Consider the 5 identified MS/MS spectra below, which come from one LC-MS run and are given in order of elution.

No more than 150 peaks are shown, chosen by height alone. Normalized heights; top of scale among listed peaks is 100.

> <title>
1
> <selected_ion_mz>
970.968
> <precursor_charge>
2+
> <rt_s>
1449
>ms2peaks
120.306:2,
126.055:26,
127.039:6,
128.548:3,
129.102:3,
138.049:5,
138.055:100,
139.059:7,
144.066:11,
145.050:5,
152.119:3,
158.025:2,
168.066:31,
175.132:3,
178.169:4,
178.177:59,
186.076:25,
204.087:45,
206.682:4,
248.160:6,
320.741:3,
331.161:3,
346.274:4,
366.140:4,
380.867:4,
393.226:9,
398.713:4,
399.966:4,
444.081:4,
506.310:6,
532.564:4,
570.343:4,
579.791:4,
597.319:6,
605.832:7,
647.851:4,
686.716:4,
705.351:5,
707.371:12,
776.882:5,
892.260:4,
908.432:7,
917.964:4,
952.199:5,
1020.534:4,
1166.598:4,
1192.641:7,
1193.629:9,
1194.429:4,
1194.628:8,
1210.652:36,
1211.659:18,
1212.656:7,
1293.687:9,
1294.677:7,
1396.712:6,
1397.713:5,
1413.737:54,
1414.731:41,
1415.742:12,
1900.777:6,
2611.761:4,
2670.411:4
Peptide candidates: {"VGVHIN[+730.2644]NTQTK": 0.90}
Calculated monoisotopic mass: 1939.9110 Da | Backbone bonds with an ion: 3 of 10 | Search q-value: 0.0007 | Protein match: Contactin-associated protein-like 2 (Cntnap2, Q9CPW0) | Residues: 431-441 | Organism: Mus musculus | Observed mass: 1939.921 Da
Peak annotations: 138.055 ox HexNAc fragment; 1413.737 Y1; 204.087 ox HexNAc; 1414.731 Y1 isotope; 1210.652 Y0; 168.066 ox HexNAc-2H2O; 186.076 ox HexNAc-H2O; 1211.659 Y0 isotope; 1415.742 Y1 2nd isotope; 707.371 Y1 2+; 144.066 ox HexNAc fragment; 393.226 b4; 605.832 Y0 2+; 1212.656 Y0 2nd isotope; 139.059 ox HexNAc fragment isotope; 248.160 y2; 506.310 b5; 705.351 y6; 366.140 ox HexHexNAc; 331.161 internal TQT; 129.102 a2

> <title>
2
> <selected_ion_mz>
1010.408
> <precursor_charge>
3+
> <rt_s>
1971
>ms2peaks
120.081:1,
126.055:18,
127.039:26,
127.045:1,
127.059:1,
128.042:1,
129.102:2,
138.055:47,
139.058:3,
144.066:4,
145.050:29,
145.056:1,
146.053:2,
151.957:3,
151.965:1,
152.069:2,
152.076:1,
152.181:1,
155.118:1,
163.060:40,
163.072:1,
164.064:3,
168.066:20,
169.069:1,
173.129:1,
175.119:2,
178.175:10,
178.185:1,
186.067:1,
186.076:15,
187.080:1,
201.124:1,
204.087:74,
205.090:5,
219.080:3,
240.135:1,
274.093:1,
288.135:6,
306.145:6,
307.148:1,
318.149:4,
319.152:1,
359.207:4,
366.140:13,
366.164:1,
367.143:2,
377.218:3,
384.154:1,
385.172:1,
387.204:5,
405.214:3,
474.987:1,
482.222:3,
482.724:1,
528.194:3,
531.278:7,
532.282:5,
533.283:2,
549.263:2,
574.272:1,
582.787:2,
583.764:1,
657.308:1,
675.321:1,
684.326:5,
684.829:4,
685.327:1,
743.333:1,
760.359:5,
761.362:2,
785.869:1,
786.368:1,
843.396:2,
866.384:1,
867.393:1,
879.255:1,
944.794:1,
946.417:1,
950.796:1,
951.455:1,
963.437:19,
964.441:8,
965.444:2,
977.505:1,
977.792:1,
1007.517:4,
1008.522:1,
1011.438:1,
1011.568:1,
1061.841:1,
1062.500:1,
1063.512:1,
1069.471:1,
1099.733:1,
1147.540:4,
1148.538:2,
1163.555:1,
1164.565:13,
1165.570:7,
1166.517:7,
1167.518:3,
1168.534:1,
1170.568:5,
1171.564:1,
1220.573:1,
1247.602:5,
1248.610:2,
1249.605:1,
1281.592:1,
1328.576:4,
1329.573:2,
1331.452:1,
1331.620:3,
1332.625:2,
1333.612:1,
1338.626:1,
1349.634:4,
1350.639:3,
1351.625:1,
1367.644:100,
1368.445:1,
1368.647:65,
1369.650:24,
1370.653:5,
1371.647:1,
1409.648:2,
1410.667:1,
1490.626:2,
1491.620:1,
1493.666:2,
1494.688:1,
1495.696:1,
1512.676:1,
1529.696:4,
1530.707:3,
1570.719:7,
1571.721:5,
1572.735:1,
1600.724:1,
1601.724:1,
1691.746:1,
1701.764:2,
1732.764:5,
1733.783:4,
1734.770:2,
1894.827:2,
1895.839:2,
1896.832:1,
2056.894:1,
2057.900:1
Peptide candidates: {"FGTVPN[+1864.6342]GSTER": 0.90}
Calculated monoisotopic mass: 3028.1913 Da | Backbone bonds with an ion: 5 of 10 | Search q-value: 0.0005 | Observed mass: 3028.202 Da
Peak annotations: 1367.644 Y1; 204.087 ox HexNAc; 1368.647 Y1 isotope; 138.055 ox HexNAc fragment; 1369.650 Y1 2nd isotope; 168.066 ox HexNAc-2H2O; 186.076 ox HexNAc-H2O; 366.140 ox HexHexNAc; 1164.565 Y0; 1165.570 Y0 isotope; 1570.719 Y2; 306.145 b3; 288.135 b3-H2O; 1370.653 Y1 3rd isotope; 684.326 Y1 2+; 387.204 b4-H2O; 205.090 ox HexNAc isotope; 1732.764 Y3; 760.359 b8; 1571.721 Y2 isotope; 684.829 Y1 2+ isotope; 144.066 ox HexNAc fragment; 377.218 a4; 139.058 ox HexNAc fragment isotope; 405.214 b4; 528.194 ox Hex2HexNAc; 1895.839 Y4 isotope; 175.119 y1; 761.362 b8 isotope; 1894.827 Y4; 367.143 ox HexHexNAc isotope; 843.396 b9-H2O; 582.787 Y0 2+; 549.263 y5; 1572.735 Y2 2nd isotope; 685.327 Y1 2+ 2nd isotope; 2056.894 Y5; 169.069 ox HexNAc-2H2O isotope; 1896.832 Y4 2nd isotope; 2057.900 Y5 isotope; 173.129 internal TV-CO; 187.080 ox HexNAc-H2O isotope; 743.333 b8-NH3; 785.869 Y2 2+; 786.368 Y2 2+ isotope; 201.124 internal TV; 307.148 b3 isotope

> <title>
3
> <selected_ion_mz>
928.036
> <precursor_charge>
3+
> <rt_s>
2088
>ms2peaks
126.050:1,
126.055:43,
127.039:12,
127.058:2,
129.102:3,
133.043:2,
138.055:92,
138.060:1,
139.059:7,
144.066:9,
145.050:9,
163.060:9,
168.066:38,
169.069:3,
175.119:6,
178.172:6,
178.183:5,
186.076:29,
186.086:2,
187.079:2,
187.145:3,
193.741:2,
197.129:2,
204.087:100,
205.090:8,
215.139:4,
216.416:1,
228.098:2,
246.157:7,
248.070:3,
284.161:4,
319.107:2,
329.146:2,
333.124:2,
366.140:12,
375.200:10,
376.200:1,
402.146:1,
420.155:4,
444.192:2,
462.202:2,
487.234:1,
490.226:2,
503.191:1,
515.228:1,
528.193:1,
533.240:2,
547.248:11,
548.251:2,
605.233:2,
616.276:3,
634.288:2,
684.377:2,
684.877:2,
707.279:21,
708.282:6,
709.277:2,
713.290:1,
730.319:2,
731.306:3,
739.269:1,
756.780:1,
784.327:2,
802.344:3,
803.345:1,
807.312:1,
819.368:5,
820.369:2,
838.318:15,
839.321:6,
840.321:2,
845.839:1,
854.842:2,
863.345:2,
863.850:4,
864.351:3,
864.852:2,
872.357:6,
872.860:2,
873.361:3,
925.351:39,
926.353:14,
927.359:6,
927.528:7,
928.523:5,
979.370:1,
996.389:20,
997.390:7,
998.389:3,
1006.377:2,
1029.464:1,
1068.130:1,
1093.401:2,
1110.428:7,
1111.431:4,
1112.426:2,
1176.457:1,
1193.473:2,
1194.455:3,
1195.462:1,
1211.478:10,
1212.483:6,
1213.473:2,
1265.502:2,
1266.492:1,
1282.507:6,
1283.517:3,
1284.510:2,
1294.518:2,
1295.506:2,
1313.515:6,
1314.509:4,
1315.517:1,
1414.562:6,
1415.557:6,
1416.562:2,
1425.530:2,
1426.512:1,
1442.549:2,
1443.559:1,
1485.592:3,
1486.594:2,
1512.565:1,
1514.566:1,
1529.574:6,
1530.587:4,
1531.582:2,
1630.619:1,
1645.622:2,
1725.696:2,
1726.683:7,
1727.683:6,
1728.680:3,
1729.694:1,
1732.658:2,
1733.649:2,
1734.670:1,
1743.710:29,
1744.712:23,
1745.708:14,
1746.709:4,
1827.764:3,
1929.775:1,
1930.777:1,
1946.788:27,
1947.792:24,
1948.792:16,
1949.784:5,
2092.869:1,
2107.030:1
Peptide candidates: {"LTSC[+57.0215]ATN[+1038.3751]ASMC[+57.0215]GDEAR": 0.90}
Calculated monoisotopic mass: 2781.0773 Da | Backbone bonds with an ion: 15 of 15 | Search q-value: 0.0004 | Protein match: Prolow-density lipoprotein receptor-related protein 1 (Lrp1, Q91ZX7) | Residues: 3783-3798 | Organism: Mus musculus | Observed mass: 2781.086 Da
Peak annotations: 204.087 ox HexNAc; 138.055 ox HexNAc fragment; 925.351 y8; 168.066 ox HexNAc-2H2O; 1743.710 Y0; 186.076 ox HexNAc-H2O; 1946.788 Y1; 1947.792 Y1 isotope; 1744.712 Y0 isotope; 707.279 y6; 996.389 y9; 1948.792 Y1 2nd isotope; 838.318 y7; 1745.708 Y0 2nd isotope; 926.353 y8 isotope; 366.140 ox HexHexNAc; 547.248 y5; 1211.478 y11; 375.200 y3; 144.066 ox HexNAc fragment; 205.090 ox HexNAc isotope; 997.390 y9 isotope; 1110.428 y10; 139.059 ox HexNAc fragment isotope; 246.157 y2; 175.119 y1; 839.321 y7 isotope; 1212.483 y11 isotope; 927.359 y8 2nd isotope; 1529.574 y14; 1282.507 y12; 708.282 y6 isotope; 872.357 Y0 2+; 819.368 b8; 1949.784 Y1 3rd isotope; 1746.709 Y0 3rd isotope; 1111.431 y10 isotope; 284.161 b3-H2O; 215.139 b2; 420.155 internal TSC[+57.0215]A; 1530.587 y14 isotope; 998.389 y9 2nd isotope; 248.070 internal SC[+57.0215]; 802.344 b8-NH3; 169.069 ox HexNAc-2H2O isotope; 1283.517 y12 isotope; 616.276 b6-H2O; 1194.455 y11-NH3; 731.306 b7-NH3; 187.145 a2; 873.361 Y0 2+ 2nd isotope; 197.129 b2-H2O; 820.369 b8 isotope; 1442.549 y13; 634.288 b6; 1531.582 y14 2nd isotope; 533.240 b5; 187.079 ox HexNAc-H2O isotope; 1193.473 y11-H2O; 548.251 y5 isotope; 490.226 y4; 1093.401 y10-NH3; 333.124 internal C[+57.0215]AT; 1425.530 y13-NH3; 444.192 b4-H2O; 462.202 b4; 872.860 Y0 2+ isotope; 840.321 y7 2nd isotope; 1284.510 y12 2nd isotope; 186.086 internal NA; 1112.426 y10 2nd isotope; 133.043 C(cam) immonium; 319.107 internal SC[+57.0215]A; 730.319 b7-H2O; 515.228 b5-H2O; 1443.559 y13 isotope; 528.193 ox Hex2HexNAc; 807.312 y15-NH3 2+; 979.370 y9-NH3; 756.780 y14-NH3 2+; 1630.619 y15; 1195.462 y11-NH3 isotope; 1512.565 y14-NH3; 376.200 y3 isotope; 803.345 b8-NH3 isotope

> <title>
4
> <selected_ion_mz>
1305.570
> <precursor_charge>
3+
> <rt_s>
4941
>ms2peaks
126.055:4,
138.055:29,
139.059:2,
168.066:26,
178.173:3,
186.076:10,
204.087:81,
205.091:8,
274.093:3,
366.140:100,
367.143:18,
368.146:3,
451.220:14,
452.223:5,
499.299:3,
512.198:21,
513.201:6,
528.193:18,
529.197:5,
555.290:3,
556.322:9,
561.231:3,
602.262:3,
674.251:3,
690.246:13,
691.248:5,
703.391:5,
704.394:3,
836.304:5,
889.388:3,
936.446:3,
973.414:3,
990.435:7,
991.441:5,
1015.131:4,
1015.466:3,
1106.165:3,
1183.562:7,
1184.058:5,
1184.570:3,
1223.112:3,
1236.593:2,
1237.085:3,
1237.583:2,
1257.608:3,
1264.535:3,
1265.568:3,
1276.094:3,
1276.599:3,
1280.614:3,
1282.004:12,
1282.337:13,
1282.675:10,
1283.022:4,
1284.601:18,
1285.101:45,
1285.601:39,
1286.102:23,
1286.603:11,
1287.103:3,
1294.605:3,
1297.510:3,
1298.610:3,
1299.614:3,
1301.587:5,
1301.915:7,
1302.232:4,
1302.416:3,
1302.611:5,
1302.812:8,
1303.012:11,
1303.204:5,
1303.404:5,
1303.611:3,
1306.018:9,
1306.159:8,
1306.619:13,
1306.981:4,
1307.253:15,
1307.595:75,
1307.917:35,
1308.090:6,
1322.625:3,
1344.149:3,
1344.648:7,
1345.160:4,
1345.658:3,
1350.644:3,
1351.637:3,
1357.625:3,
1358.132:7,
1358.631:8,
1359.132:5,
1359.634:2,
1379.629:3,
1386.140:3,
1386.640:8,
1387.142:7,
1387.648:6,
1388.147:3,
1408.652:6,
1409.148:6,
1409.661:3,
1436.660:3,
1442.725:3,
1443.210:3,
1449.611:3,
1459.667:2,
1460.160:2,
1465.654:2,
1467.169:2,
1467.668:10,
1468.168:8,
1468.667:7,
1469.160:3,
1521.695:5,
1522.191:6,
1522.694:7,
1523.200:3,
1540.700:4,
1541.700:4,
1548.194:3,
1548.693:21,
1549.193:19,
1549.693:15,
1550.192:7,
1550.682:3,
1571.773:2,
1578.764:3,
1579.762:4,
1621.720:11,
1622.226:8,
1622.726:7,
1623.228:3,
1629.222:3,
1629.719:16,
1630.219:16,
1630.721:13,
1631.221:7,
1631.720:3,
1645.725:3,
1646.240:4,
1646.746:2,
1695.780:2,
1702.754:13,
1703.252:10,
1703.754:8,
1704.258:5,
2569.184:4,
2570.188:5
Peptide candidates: {"NNMEITWTPMNATSAFGPNLR with an N-glycan of about 1550 Da, composition not settled": 0.90}
Observed mass: 3913.688 Da
Peak annotations: 366.140 ox HexHexNAc; 204.087 ox HexNAc; 1285.101 Y1 2+ isotope; 1285.601 Y1 2+ 2nd isotope; 138.055 ox HexNAc fragment; 168.066 ox HexNAc-2H2O; 1286.102 Y1 2+ 3rd isotope; 512.198 ox HexHexNAcFuc; 1284.601 Y1 2+; 367.143 ox HexHexNAc isotope; 528.193 ox Hex2HexNAc; 186.076 ox HexNAc-H2O; 556.322 y5; 205.091 ox HexNAc isotope; 1386.640 Y2 2+ isotope; 1358.631 Y1+Fuc 2+ 2nd isotope; 990.435 b8; 1358.132 Y1+Fuc 2+ isotope; 1387.142 Y2 2+ 2nd isotope; 513.201 ox HexHexNAcFuc isotope; 1387.648 Y2 2+ 3rd isotope; 529.197 ox Hex2HexNAc isotope; 1359.132 Y1+Fuc 2+ 3rd isotope; 991.441 b8 isotope; 703.391 y6; 1386.140 Y2 2+; 973.414 b8-NH3; 889.388 b7; 1548.194 Y4 2+; 368.146 ox HexHexNAc 2nd isotope; 602.262 b5; 1629.222 Y5 2+; 499.299 y4; 1357.625 Y1+Fuc 2+; 704.394 y6 isotope; 1467.169 Y3 2+; 139.059 ox HexNAc fragment isotope

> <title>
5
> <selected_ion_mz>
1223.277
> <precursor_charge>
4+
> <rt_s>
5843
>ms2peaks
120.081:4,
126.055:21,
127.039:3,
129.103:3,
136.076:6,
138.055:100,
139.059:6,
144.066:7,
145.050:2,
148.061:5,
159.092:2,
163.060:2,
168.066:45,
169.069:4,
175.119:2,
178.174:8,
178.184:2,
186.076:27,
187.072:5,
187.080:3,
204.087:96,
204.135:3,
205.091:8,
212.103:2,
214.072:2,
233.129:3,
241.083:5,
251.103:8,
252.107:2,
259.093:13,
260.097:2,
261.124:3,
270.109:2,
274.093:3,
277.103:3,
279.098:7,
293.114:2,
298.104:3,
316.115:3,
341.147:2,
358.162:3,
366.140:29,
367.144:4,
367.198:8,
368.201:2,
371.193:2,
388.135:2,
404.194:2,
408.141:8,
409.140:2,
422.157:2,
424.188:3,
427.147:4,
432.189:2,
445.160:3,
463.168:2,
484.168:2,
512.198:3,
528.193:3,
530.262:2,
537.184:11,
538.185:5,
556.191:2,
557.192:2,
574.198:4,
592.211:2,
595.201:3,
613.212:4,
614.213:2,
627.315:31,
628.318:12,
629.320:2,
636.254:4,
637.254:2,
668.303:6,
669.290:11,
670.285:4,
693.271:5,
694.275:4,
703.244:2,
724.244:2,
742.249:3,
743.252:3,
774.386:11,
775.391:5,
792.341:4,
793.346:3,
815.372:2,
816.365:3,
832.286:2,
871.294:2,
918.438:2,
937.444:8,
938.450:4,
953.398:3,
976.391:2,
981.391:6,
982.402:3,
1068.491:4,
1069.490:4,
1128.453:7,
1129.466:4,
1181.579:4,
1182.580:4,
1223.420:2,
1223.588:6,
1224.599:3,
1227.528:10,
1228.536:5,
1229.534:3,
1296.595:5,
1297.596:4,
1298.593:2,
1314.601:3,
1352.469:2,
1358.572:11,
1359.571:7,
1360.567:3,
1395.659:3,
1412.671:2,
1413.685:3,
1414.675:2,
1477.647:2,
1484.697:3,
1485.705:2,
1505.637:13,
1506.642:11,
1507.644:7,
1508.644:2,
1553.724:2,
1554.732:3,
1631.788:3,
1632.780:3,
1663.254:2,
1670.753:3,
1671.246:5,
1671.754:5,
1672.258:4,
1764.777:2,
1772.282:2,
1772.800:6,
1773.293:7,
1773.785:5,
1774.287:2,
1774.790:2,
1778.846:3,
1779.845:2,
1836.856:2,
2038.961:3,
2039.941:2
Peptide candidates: {"DEDAENLGHFVMFPANGSIDLMYFPYYGK with an N-glycan of about 1550 Da, composition not settled": 0.90}
Observed mass: 4889.079 Da
Peak annotations: 138.055 ox HexNAc fragment; 204.087 ox HexNAc; 168.066 ox HexNAc-2H2O; 627.315 y5; 366.140 ox HexHexNAc; 186.076 ox HexNAc-H2O; 1505.637 b13; 628.318 y5 isotope; 774.386 y6; 1358.572 b12; 1506.642 b13 isotope; 1227.528 b11; 367.198 y3; 205.091 ox HexNAc isotope; 937.444 y7; 1128.453 b10; 1507.644 b13 2nd isotope; 144.066 ox HexNAc fragment; 1359.571 b12 isotope; 981.391 b9; 139.059 ox HexNAc fragment isotope; 136.076 Y immonium; 1296.595 y10; 1228.536 b11 isotope; 1671.246 Y0 2+ isotope; 775.391 y6 isotope; 1671.754 Y0 2+ 2nd isotope; 187.072 internal DA; 938.450 y7 isotope; 120.081 F immonium; 1068.491 y8; 367.144 ox HexHexNAc isotope; 1297.596 y10 isotope; 1181.579 y9; 1069.490 y8 isotope; 1182.580 y9 isotope; 1672.258 Y0 2+ 3rd isotope; 169.069 ox HexNAc-2H2O isotope; 1129.466 b10 isotope; 261.124 internal PY; 316.115 internal EDA; 528.193 ox Hex2HexNAc; 424.188 internal PYY; 982.402 b9 isotope; 445.160 internal EDAE; 1360.567 b12 2nd isotope; 1670.753 Y0 2+; 512.198 ox HexHexNAcFuc; 204.135 y2; 129.103 y1-H2O; 953.398 a9; 298.104 internal EDA-H2O; 1229.534 b11 2nd isotope; 233.129 internal PY-CO; 1554.732 y13 isotope; 187.080 ox HexNAc-H2O isotope; 1477.647 a13; 1298.593 y10 2nd isotope; 1553.724 y13; 1772.282 Y1 2+; 1508.644 b13 3rd isotope; 368.201 y3 isotope; 530.262 y4; 918.438 y16 2+; 629.320 y5 2nd isotope

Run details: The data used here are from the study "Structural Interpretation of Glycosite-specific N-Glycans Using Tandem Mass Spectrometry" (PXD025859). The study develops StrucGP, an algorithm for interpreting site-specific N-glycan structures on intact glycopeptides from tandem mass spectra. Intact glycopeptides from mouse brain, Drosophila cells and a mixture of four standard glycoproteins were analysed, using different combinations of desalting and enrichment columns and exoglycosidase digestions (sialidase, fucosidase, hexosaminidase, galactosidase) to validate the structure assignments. Proteins reduced (DTT), alkylated (iodoacetamide), trypsin digested twice, desalted on C18/HLB; intact glycopeptides enriched by Oasis MAX and/or ZIC-HILIC in different orders; some treated with exoglycosidases; LC-MS/MS on Orbitrap Fusion Lumos with stepped collision energy. Sample conditions: organism: Mus musculus; material: brain; treatment: hexosaminidase. Digest: trypsin. Data were collected with HCD fragmentation on Orbitrap Fusion Lumos.